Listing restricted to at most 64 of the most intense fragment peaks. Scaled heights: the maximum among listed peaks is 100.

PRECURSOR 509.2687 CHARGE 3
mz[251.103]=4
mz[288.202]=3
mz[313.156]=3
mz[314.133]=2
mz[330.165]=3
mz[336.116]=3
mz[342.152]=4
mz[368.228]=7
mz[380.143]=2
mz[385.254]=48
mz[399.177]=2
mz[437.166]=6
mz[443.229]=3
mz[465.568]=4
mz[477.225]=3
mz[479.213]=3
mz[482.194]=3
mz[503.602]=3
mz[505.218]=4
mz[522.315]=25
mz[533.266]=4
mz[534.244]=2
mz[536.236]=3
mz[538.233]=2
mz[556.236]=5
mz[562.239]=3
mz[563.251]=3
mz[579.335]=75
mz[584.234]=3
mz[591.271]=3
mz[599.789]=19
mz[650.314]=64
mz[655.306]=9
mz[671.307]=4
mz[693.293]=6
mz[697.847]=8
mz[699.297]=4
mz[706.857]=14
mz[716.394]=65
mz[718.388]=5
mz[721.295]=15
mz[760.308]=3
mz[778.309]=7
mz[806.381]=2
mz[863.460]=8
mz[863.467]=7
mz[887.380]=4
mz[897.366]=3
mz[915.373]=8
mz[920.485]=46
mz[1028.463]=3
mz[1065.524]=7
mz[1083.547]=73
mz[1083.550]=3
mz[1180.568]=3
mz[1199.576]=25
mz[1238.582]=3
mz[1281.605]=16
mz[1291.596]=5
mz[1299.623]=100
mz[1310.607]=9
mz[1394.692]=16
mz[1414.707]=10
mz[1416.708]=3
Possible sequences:
- ILTDYGFHGHPLR, very high, 99%
Mods: none
Formula: C71H104N20O18
Calculated mass: 1524.7837 Da
Mass error: +0.3 ppm
Explained intensity: 76%
Bond coverage: 11 of 12
Protein's organism: Caulobacter vibrioides
Observed mass: 1524.784 Da
Peaks accounted for:
mz[251.103]=4 n/a
mz[288.202]=3 y(2)
mz[313.156]=3 n/a
mz[314.133]=2 n/a
mz[330.165]=3 internal LTD
mz[336.116]=3 internal DYG
mz[342.152]=4 internal GFH
mz[368.228]=7 y(3)-NH3
mz[380.143]=2 internal TDY
mz[385.254]=48 y(3)
mz[399.177]=2 internal GFHG
mz[437.166]=6 internal TDYG
mz[443.229]=3 n/a
mz[465.568]=4 n/a
mz[477.225]=3 n/a
mz[479.213]=3 internal FHGH
mz[482.194]=3 n/a
mz[503.602]=3 n/a
mz[505.218]=4 internal YGFH
mz[522.315]=25 y(4)
mz[533.266]=4 n/a
mz[534.244]=2 n/a
mz[536.236]=3 n/a
mz[538.233]=2 n/a
mz[556.236]=5 n/a
mz[562.239]=3 n/a
mz[563.251]=3 n/a
mz[579.335]=75 y(5)
mz[584.234]=3 n/a
mz[591.271]=3 y(10)-NH3^2+
mz[599.789]=19 y(10)^2+
mz[650.314]=64 y(11)^2+
mz[655.306]=9 n/a
mz[671.307]=4 n/a
mz[693.293]=6 n/a
mz[697.847]=8 y(12)-H2O^2+
mz[699.297]=4 n/a
mz[706.857]=14 y(12)^2+
mz[716.394]=65 y(6)
mz[718.388]=5 n/a
mz[721.295]=15 n/a
mz[760.308]=3 n/a
mz[778.309]=7 n/a
mz[806.381]=2 n/a
mz[863.460]=8 y(7)
mz[863.467]=7 n/a
mz[887.380]=4 n/a
mz[897.366]=3 n/a
mz[915.373]=8 n/a
mz[920.485]=46 y(8)
mz[1028.463]=3 n/a
mz[1065.524]=7 n/a
mz[1083.547]=73 y(9)
mz[1083.550]=3 n/a
mz[1180.568]=3 y(10)-H2O
mz[1199.576]=25 n/a
mz[1238.582]=3 b(11)
mz[1281.605]=16 y(11)-H2O
mz[1291.596]=5 n/a
mz[1299.623]=100 y(11)
mz[1310.607]=9 n/a
mz[1394.692]=16 y(12)-H2O
mz[1414.707]=10 n/a
mz[1416.708]=3 n/a

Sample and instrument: Taxon: Caulobacter vibrioides NA1000. Protein digestion was performed with trypsin. Note that the instrument was timsTOF Pro.